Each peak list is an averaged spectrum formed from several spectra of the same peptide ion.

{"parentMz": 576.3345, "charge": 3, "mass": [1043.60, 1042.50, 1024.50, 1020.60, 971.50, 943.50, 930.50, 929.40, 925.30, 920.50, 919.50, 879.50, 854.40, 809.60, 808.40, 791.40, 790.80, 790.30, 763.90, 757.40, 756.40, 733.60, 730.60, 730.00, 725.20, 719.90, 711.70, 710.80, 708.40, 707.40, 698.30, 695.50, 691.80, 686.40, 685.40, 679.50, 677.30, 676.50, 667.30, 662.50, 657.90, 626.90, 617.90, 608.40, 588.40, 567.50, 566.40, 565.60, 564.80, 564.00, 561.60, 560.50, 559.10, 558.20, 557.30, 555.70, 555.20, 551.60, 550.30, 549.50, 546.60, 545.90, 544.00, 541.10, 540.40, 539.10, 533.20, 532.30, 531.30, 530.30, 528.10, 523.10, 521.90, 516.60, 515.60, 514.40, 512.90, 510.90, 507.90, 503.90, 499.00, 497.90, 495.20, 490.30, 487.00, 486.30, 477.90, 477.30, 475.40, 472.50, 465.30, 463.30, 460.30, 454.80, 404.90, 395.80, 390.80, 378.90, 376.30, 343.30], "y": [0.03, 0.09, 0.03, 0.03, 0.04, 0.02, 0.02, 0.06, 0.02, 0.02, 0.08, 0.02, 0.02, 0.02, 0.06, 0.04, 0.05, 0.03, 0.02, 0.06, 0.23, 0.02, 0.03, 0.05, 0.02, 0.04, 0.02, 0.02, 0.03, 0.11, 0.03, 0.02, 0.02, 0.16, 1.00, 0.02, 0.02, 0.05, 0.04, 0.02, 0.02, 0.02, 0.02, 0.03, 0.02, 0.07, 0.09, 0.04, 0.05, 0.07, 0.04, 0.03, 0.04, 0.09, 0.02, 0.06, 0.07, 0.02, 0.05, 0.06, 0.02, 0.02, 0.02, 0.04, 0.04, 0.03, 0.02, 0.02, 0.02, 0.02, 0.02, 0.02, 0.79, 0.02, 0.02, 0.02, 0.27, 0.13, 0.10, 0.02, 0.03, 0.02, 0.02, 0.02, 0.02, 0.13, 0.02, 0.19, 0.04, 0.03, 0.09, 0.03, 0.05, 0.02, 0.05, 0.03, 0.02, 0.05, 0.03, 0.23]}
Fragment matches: y7^2+ = 343.30 | b8-H2O^2+ or b4-H2O = 477.30 | b8^2+ = 486.30 | y10^2+ = 510.90 | b9-H2O^2+ = 512.90 | b9^2+ = 521.90 | y7 = 685.40 | y7 isotope = 686.40 | b6 = 707.40 | b6 isotope = 708.40 | b13^2+ = 719.90 | y8 = 756.40 | y8 isotope = 757.40 | b7 = 808.40 | b7 isotope = 809.60 | y9 = 919.50 | y9 isotope = 920.50 | b8 = 971.50 | y10 = 1020.60 | b9 = 1042.50 | b9 isotope = 1043.60
Top candidate: IHFPLVTYAPIVSAAK
Conf.: 99%
PTMs: none | Elemental formula: C84H131N19O20 | Monoisotopic mass: 1725.9818 Da | Share of listed intensity explained: 59% | Cleavages seen: 5 of 15 | Species: Schizosaccharomyces pombe

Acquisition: The sample analysed here came from Schizosaccharomyces pombe. Fragmentation | CID. Fragment tolerance: 0.5 m/z.